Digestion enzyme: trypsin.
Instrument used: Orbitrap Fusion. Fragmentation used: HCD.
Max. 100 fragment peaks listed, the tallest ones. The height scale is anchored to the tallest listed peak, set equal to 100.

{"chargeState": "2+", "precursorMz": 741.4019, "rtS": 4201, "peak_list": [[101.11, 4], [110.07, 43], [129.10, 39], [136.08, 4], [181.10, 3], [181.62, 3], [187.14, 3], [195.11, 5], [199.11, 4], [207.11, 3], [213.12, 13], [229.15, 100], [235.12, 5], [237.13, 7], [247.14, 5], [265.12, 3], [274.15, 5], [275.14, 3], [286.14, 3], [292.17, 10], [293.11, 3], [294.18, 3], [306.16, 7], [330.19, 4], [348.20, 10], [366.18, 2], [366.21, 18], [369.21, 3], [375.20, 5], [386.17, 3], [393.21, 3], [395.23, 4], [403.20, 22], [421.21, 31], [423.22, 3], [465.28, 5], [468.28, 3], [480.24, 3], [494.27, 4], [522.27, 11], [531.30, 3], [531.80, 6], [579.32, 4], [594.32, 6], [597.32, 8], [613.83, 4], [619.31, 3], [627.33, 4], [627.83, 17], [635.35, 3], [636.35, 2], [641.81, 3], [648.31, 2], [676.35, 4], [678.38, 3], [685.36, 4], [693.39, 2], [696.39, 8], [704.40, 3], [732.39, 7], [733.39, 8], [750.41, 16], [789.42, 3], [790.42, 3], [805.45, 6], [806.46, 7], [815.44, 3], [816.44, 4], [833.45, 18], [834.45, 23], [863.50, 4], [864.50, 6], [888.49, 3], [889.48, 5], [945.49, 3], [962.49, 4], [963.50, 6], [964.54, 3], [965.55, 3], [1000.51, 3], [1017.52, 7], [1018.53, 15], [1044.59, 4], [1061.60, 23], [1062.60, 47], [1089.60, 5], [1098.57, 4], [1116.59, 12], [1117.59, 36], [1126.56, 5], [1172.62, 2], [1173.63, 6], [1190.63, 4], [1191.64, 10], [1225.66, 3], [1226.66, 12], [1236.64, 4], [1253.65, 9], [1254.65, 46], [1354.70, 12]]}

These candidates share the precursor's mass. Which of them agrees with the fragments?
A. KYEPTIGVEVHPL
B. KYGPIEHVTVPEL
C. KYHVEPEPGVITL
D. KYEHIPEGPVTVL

A, namely KYEPTIGVEVHPL.

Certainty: near certain
Annotated peaks: a1+ = 101.11, H immonium = 110.07, Y immonium = 136.08, PT-H2O internal = 181.10, PT internal = 199.11, y2+ = 229.15, HP internal = 235.12, VH internal = 237.13, YE-CO internal = 265.12, b2-H2O+ = 274.15, b2-NH3+ = 275.14, GVE internal = 286.14, b2+ = 292.17, YE internal = 293.11, y3-H2O+ = 348.20, EVH internal = 366.18, y3+ = 366.21, PTIG internal = 369.21, a3+ = 393.21, b3-H2O+ = 403.20, b3+ = 421.21, y4+ = 465.28, PTIGV internal = 468.28, y10++ = 531.30, y5+ = 594.32, PTIGVE internal = 597.32, b5+ = 619.31, b11++ = 627.33, y6+ = 693.39, a6+ = 704.40, b6+ = 732.39, y7+ = 750.41, y8+ = 863.50, b8+ = 888.49, y9+ = 964.54, y9+ isotope = 965.55, b9+ = 1017.52, y10+ = 1061.60, b10+ = 1116.59, y11-H2O+ = 1172.62, y11+ = 1190.63, a11+ = 1225.66, b11+ = 1253.65